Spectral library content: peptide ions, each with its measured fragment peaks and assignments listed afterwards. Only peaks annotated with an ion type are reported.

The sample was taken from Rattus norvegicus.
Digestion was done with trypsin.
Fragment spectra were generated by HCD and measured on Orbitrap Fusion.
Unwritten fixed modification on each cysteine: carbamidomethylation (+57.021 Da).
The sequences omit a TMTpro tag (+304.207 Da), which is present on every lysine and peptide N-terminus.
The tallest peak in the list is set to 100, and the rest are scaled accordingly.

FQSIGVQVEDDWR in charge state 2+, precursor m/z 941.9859
pic 120.0810 intensité 6 = imm. F, pic 157.1084 intensité 3 = y1-H2O, pic 158.0923 intensité 8 = y1-NH3, pic 159.0918 intensité 12 = imm. W, pic 175.1189 intensité 22 = y1
pic 183.1123 intensité 3 = int(SI-H2O), pic 201.1233 intensité 4 = int(SI), pic 228.1345 intensité 2 = int(VQ), pic 305.2139 intensité 13 = tag ion, pic 344.1711 intensité 10 = y2-NH3
pic 361.1976 intensité 100 = y2, pic 424.2871 intensité 8 = a1, pic 452.2818 intensité 14 = b1, pic 476.2247 intensité 10 = y3, pic 552.3459 intensité 2 = a2
pic 580.3404 intensité 10 = b2, pic 591.2508 intensité 4 = y4, pic 649.3614 intensité 3 = b3-H2O, pic 667.3739 intensité 9 = b3, pic 780.4556 intensité 3 = b4
pic 837.4763 intensité 5 = b5, pic 936.5468 intensité 4 = b6
Confidence: almost certain, 99%

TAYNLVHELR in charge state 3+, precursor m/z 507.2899
pic 136.0757 intensité 92 = imm. Y, pic 158.0923 intensité 13 = y1-NH3, pic 175.1189 intensité 46 = y1, pic 237.1344 intensité 14 = int(VH), pic 239.1137 intensité 7 = int(HE-CO)
pic 249.0979 intensité 12 = int(HE-H2O), pic 267.1085 intensité 29 = int(HE), pic 271.1761 intensité 6 = y2-NH3, pic 277.6556 intensité 33 = y4(2+), pic 278.1133 intensité 12 = int(YN)
pic 288.2027 intensité 78 = y2, pic 305.2140 intensité 12 = tag ion, pic 362.1818 intensité 13 = int(HEL-H2O), pic 366.1768 intensité 13 = int(VHE), pic 378.2668 intensité 4 = a1
pic 380.1924 intensité 4 = int(HEL), pic 399.2346 intensité 5 = y3-H2O, pic 400.2184 intensité 4 = y3-NH3, pic 406.2616 intensité 43 = b1, pic 417.2450 intensité 26 = y3
pic 449.3038 intensité 10 = a2, pic 459.2882 intensité 17 = b2-H2O, pic 477.2988 intensité 100 = b2, pic 479.2605 intensité 5 = int(LVHE), pic 537.2774 intensité 7 = y4-NH3
pic 554.3040 intensité 79 = y4, pic 612.3671 intensité 15 = a3, pic 640.3619 intensité 50 = b3, pic 653.3724 intensité 42 = y5, pic 726.4100 intensité 10 = a4
pic 754.4048 intensité 87 = b4, pic 766.4565 intensité 10 = y6, pic 839.4933 intensité 5 = a5, pic 867.4891 intensité 14 = b5, pic 880.4997 intensité 11 = y7
pic 966.5557 intensité 3 = b6, pic 1043.5603 intensité 4 = y8
Confidence: almost certain, 99%

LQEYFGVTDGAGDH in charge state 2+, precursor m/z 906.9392
pic 120.0809 intensité 13 = imm. F, pic 136.0755 intensité 11 = imm. Y, pic 156.0767 intensité 100 = y1, pic 253.0926 intensité 12 = y2-H2O, pic 258.1083 intensité 5 = int(QE)
pic 271.1036 intensité 15 = y2, pic 305.2140 intensité 27 = tag ion, pic 310.1140 intensité 12 = y3-H2O, pic 328.1246 intensité 22 = y3, pic 390.3031 intensité 17 = a1
pic 399.1617 intensité 8 = y4, pic 418.2982 intensité 29 = b1, pic 438.1725 intensité 13 = y5-H2O, pic 456.1833 intensité 25 = y5, pic 518.3607 intensité 3 = a2
pic 546.3570 intensité 19 = b2, pic 553.1990 intensité 4 = y6-H2O, pic 571.2103 intensité 11 = y6, pic 647.4036 intensité 7 = a3, pic 672.2576 intensité 6 = y7
pic 675.3994 intensité 24 = b3, pic 810.4673 intensité 7 = a4, pic 838.4625 intensité 16 = b4, pic 985.5287 intensité 8 = b5, pic 1042.5491 intensité 8 = b6
Confidence: almost certain, 99%